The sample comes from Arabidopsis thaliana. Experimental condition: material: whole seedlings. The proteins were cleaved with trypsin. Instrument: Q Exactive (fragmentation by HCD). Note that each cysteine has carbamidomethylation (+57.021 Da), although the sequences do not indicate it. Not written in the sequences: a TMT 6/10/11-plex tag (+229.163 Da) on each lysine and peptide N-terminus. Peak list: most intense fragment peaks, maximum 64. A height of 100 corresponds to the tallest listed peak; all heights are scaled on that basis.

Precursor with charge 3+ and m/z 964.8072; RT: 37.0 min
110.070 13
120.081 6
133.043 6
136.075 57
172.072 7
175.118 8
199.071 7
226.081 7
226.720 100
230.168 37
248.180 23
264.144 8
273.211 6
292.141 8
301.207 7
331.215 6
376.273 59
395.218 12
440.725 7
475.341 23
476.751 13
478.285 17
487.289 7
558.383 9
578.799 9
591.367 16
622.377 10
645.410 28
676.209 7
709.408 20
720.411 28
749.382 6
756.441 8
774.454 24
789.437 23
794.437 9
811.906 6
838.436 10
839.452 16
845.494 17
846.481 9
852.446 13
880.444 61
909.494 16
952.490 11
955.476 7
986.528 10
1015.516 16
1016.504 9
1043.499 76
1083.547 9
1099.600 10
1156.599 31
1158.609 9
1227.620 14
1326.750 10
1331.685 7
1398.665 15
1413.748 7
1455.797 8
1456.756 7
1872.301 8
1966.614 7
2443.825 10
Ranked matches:
1. TFIECYIAGNVENNEAESM[+15.9949]VK: almost certain, 99%
Molecular formula: C119[13C]8H200N28[15N]2O42S2 | Explained intensity: 59% | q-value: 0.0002 | Order not shown by the fragments: G9-N10, V11-E15
Assignments:
376.273 → y(1)
475.341 → y(2)
622.377 → y(3)
709.408 → y(4)
838.436 → y(5)
909.494 → y(6)
331.215 → b(1)
478.285 → b(2)
591.367 → b(3)
720.411 → b(4)
880.444 → b(5)
1043.499 → b(6)
1156.599 → b(7)
1227.620 → b(8)
1398.665 → b(10)
558.383 → y(3)-64
645.410 → y(4)-64
774.454 → y(5)-64
845.494 → y(6)-64
852.446 → a(5)
1015.516 → a(6)
172.072 → int. GN
120.081 → imm F
133.043 → imm C(cam)
136.075 → imm Y
230.168 → whole tag
1016.504 → a(6)+i